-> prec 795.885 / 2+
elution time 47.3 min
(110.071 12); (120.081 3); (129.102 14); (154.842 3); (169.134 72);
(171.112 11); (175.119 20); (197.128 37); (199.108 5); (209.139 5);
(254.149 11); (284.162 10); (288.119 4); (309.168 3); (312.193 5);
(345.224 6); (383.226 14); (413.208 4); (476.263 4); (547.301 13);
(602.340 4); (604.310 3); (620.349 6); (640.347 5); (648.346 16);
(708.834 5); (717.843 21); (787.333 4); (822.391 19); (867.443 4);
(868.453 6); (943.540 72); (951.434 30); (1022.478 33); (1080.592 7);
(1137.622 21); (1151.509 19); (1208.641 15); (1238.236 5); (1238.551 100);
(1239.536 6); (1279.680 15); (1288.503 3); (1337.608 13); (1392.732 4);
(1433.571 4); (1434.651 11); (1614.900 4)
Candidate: GVPVSEAEC[+71.0371]TAMGLR (0.75); else something else (0.25)
Precursor neutral mass: 1589.755 Da
Peak assignments: 175.119 -> y(1), 345.224 -> y(3), 476.263 -> y(4), 547.301 -> y(5), 648.346 -> y(6), 822.391 -> y(7), 951.434 -> y(8), 1022.478 -> y(9), 1151.509 -> y(10), 1238.551 -> y(11), 1337.608 -> y(12), 1434.651 -> y(13), 717.843 -> y(13)^2, 254.149 -> b(3), 708.834 -> y(13)-18^2, 129.102 -> a(2), 169.134 -> int(VP-28), 171.112 -> int(GL), 197.128 -> int(VP), 284.162 -> int(PVS), 288.119 -> int(SEA), 383.226 -> int(VPVS)

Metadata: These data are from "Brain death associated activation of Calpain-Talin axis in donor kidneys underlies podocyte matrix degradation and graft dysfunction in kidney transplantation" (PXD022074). Sample species: Homo sapiens. Recorded for this sample: run type: fraction series; material: kidney cortex biopsy, pooled; fraction: gel slice 16. The digestion used trypsin. Data were collected on Q Exactive HF.